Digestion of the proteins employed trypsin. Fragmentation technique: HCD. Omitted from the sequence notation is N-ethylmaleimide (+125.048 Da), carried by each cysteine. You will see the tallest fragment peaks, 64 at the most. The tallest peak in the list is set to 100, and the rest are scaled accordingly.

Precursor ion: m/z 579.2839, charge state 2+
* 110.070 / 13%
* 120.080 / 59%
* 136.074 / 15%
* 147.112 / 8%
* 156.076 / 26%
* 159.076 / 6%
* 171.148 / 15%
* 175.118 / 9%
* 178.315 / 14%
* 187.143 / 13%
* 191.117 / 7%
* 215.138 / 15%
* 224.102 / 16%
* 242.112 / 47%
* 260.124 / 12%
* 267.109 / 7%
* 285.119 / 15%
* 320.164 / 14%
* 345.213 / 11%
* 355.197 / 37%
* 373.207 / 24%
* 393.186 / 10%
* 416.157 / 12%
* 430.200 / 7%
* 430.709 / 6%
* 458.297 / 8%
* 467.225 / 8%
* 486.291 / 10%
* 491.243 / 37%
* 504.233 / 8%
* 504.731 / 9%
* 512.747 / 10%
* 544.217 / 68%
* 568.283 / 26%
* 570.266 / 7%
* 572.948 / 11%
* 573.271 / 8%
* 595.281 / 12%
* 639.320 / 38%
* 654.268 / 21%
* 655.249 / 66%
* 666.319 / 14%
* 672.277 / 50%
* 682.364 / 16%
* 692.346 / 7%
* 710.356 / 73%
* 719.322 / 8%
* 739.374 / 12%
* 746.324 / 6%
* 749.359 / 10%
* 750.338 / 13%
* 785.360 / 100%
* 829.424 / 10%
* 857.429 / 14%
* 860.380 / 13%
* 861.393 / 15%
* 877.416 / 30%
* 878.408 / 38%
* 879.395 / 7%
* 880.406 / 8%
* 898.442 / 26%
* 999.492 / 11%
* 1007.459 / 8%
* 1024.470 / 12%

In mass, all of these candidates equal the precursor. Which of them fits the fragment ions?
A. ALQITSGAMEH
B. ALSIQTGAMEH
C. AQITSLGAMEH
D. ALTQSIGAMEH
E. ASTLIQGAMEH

Best fit: E
Tally of matched b and y ions: 4 for A, 4 for B, 4 for C, 4 for D and 13 for E.

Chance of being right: 99%
Ions assigned: 110.070 [immonium H]; 156.076 [y(1)]; 159.076 [b(2)]; 187.143 [internal TL-CO]; 215.138 [internal TL]; 242.112 [b(3)-H2O]; 260.124 [b(3)]; 267.109 [y(2)-H2O]; 285.119 [y(2)]; 345.213 [a(4)]; 355.197 [b(4)-H2O]; 373.207 [b(4)]; 393.186 [y(7)^2+]; 416.157 [y(3)]; 458.297 [a(5)]; 486.291 [b(5)]; 491.243 [y(9)-H2O^2+]; 544.217 [y(5)]; 654.268 [y(6)-H2O]; 655.249 [y(6)-NH3]; 672.277 [y(6)]; 785.360 [y(7)]; 898.442 [y(8)]; 999.492 [y(9)]